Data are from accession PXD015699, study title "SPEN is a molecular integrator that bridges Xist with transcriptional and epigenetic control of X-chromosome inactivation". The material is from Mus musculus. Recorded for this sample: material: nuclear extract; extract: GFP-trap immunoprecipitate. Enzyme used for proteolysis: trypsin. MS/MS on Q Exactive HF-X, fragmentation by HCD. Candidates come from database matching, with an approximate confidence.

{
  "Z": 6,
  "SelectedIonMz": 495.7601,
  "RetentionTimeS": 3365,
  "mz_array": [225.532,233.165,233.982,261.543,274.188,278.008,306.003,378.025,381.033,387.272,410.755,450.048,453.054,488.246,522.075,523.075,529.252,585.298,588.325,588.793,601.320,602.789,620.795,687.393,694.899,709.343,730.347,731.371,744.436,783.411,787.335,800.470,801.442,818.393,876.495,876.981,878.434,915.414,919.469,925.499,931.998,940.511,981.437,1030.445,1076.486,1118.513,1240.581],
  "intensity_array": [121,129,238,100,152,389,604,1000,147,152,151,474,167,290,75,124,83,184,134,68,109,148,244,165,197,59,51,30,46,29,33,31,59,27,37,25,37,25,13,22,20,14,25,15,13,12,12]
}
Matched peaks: 488.246 -> y4, 585.298 -> y5 +P, 915.414 -> b7, 1240.581 -> b10 +PLD, 620.795 -> b10^2
Rank 1: LEDHEYKPLDPKDIRLPPPMPPSER
Match confidence: tentative
Measured neutral mass: 2968.517 Da